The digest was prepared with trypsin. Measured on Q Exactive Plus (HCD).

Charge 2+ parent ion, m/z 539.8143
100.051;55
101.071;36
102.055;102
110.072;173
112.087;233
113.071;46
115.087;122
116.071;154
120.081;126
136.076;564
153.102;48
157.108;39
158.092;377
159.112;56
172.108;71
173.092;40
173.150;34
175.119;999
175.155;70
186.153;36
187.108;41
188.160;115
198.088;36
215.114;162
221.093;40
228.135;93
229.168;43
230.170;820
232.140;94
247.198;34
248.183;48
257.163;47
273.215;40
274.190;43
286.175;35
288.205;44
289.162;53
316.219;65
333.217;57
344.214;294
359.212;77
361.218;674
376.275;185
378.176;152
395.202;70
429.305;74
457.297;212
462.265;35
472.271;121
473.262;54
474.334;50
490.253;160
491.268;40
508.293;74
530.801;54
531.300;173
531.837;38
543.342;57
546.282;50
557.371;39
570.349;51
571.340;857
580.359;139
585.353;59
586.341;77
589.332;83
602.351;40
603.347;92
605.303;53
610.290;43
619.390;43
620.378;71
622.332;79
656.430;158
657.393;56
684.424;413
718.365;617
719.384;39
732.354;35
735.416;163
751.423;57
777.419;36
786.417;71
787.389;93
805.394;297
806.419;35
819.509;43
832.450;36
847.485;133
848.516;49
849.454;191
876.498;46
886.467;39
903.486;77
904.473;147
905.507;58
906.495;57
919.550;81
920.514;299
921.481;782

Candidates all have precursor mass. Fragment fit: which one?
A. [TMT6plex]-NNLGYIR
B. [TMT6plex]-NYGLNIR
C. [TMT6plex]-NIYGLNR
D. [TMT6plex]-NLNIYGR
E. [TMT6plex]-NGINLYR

Answer D: [TMT6plex]-NLNIYGR. The matched b and y ions number 6 for A, 4 for B, 6 for C, 11 for D and 3 for E.

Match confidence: near certain, 99%
Identified fragments: 175.119 (y1+) | 232.140 (y2+) | 395.202 (y3+) | 508.293 (y4+) | 622.332 (y5+) | 735.416 (y6+) | 344.214 (b1+) | 457.297 (b2+) | 571.340 (b3+) | 684.424 (b4+) | 847.485 (b5+) | 157.108 (y1-H2O+) | 158.092 (y1-NH3+) | 215.114 (y2-NH3+) | 378.176 (y3-NH3+) | 491.268 (y4-NH3+) | 605.303 (y5-NH3+) | 316.219 (a1+) | 429.305 (a2+) | 543.342 (a3+) | 656.430 (a4+) | 530.801 (p-H2O++) | 531.300 (p-NH3++) | 112.087 (imm(R-NH3)) | 136.076 (imm(Y)) | 230.170 (tag ion)